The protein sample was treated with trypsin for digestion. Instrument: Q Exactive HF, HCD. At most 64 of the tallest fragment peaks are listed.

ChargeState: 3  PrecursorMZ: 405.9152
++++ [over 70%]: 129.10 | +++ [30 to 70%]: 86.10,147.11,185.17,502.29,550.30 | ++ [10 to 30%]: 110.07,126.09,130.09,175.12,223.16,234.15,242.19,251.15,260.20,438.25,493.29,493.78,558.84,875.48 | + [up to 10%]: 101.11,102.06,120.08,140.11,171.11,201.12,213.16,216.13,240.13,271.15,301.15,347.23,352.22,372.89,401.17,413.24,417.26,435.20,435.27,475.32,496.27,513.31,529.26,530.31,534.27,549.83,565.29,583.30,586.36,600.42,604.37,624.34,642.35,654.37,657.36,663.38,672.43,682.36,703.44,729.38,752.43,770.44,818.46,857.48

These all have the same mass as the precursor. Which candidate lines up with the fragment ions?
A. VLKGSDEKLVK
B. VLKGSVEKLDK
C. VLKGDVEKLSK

Option C. How many b and y ions match? 9 for A, 7 for B and 14 for C.

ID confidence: 0.99
Identified fragments: 86.10 -> imm. L/I; 101.11 -> imm. K; 102.06 -> imm. E; 129.10 -> y1-H2O; 130.09 -> y1-NH3; 147.11 -> y1; 185.17 -> a2; 201.12 -> internal-LS; 213.16 -> b2; 216.13 -> y2-H2O; 234.15 -> y2; 242.19 -> internal-LK; 301.15 -> internal-KGD; 347.23 -> y3; 352.22 -> y6^2; 372.89 -> y10^3; 401.17 -> internal-GDVE; 438.25 -> y8^2; 475.32 -> y4; 493.29 -> y9-H2O^2; 493.78 -> y9-NH3^2; 502.29 -> y9^2; 513.31 -> b5; 549.83 -> y10-H2O^2; 558.84 -> y10^2; 586.36 -> y5-H2O; 604.37 -> y5; 703.44 -> y6; 818.46 -> y7; 857.48 -> y8-H2O; 875.48 -> y8